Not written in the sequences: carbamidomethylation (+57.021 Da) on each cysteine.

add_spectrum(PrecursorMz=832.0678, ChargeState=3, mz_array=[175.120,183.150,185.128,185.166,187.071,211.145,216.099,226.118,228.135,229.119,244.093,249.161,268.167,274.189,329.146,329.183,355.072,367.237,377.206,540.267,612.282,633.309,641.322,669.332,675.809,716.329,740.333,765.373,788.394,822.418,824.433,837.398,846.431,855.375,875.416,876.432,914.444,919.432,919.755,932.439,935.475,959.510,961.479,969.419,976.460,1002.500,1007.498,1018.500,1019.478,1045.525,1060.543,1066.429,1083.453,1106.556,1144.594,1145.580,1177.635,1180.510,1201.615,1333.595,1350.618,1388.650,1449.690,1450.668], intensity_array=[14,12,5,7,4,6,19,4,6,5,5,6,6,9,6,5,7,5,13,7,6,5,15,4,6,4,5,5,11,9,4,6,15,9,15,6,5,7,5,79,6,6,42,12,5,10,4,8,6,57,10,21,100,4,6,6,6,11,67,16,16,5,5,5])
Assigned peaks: internal PL-CO 183.150, internal PL 211.145, internal QD-CO 216.099, internal QD 244.093, internal PLG 268.167, internal PLGV 367.237, y3 377.206, y4 540.267, b4 612.282, y5 641.322, b11++ 675.809, b12-H2O++ 716.329, b5 740.333, y6 788.394, b6 855.375, y7 875.416, y8-H2O 914.444, y8 932.439, b7 969.419, y9 1045.525, b8-NH3 1066.429, b8 1083.453, y10 1144.594, b9 1180.510, y11 1201.615, b11-NH3 1333.595, b11 1350.618, b12 1449.690
Hits:
#1 YRYEQDNNPLGVIGSFTYTEK: 99%
Formula: C112H164N28O37; Precursor mass error: +0.1 ppm; Cleavages seen: 15 of 20; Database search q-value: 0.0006

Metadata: The analysed material came from Enterobacter cloacae. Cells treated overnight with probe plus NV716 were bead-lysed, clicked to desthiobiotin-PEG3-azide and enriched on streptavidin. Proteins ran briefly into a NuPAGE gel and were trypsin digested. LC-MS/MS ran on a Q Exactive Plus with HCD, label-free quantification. Recorded for this sample: strain: ATCC 23355; material: cell lysate; extract: streptavidin enrichment of click-labelled proteins. Protein cleavage by trypsin. Spectrometer: Q Exactive Plus. Fragments with a clear isotope pattern were recalculated as singly charged ions.